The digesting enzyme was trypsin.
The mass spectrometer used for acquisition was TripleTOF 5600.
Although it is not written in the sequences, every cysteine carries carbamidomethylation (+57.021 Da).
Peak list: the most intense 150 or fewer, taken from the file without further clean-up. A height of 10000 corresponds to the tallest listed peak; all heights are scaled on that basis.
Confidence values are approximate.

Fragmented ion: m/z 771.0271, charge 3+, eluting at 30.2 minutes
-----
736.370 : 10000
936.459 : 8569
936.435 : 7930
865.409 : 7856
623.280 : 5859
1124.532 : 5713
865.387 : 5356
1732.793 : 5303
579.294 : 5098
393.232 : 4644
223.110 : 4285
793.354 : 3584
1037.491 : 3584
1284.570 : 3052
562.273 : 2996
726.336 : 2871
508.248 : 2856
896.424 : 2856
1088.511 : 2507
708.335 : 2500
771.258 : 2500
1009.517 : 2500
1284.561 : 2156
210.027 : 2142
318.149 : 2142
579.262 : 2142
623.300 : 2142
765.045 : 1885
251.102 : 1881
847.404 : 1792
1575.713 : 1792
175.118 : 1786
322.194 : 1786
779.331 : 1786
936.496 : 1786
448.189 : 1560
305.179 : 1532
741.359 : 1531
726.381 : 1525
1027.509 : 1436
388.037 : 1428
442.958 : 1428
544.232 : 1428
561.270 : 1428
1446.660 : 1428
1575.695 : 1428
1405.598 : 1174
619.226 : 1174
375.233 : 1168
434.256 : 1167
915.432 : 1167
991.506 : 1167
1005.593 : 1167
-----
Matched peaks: 175.118: y_1 +R, 322.194: y_2 +F, 393.232: y_3 +A, 508.248: y_4 +D, 623.280: y_5 +D, 736.370: y_6 +I, 865.409: y_7 +E, 936.435: y_8 +A, 1037.491: y_9 +T, 1124.532: y_10 +S, 1284.561: y_11 +C, 793.354: y_14 2+ +STL, 1732.793: y_15 +F, 251.102: b_2 +SY, 726.336: b_6, 1027.509: b_9 +STL, 1446.660: b_13, 1575.695: b_14 +E, 847.404: y_7-H2O, 448.189: b_4-H2O, 561.270: b_5-H2O, 708.335: b_6-H2O, 896.424: b_8-H2O, 1009.517: b_9-H2O, 223.110: a_2
Best candidate: SYSQIFSTLCSTAEIDDAFR
ID confidence: 99%
Modified residues: only the fixed ones
Formula: C100H151N25O36S
Theoretical neutral mass: 2310.0474 Da
Share of listed intensity explained: 59%
Bonds covered: 14 of 19
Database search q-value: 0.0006